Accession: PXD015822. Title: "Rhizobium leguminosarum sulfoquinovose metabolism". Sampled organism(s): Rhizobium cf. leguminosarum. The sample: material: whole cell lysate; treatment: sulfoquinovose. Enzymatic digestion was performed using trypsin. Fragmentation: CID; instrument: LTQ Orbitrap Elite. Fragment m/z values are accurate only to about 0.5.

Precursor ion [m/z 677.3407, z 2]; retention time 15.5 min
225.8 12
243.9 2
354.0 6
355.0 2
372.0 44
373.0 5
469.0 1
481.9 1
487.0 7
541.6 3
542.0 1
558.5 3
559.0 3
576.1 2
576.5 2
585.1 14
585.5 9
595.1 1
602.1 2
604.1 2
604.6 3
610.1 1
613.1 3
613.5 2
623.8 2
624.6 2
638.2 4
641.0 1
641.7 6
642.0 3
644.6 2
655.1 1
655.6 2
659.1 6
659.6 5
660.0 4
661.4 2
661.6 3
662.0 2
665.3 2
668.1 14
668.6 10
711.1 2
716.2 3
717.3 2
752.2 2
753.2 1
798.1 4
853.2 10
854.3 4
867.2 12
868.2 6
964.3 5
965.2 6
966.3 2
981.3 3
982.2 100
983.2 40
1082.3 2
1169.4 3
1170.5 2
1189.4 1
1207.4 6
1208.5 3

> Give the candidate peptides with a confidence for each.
{"ALSTQHNDDPKK": "99%"}

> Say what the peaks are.
354.0 → y3-H2O
372.0 → y3
373.0 → b4
487.0 → y4
541.6 → y9++
585.5 → y10++
602.1 → y5
638.2 → b6
641.7 → y11++
668.1 → precursor-H2O++
716.2 → y6
717.3 → y6 isotope
752.2 → b7
853.2 → y7
854.3 → y7 isotope
867.2 → b8
868.2 → b8 isotope
965.2 → b9-NH3
966.3 → b9-NH3 isotope
981.3 → y8
982.2 → b9
983.2 → b9 isotope
1169.4 → y10
1170.5 → y10 isotope
1207.4 → b11
1208.5 → b11 isotope

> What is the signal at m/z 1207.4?
For m/z 1207.4, the assignment is b11: the first 11 residues (ALSTQHNDDPK), charge 1+.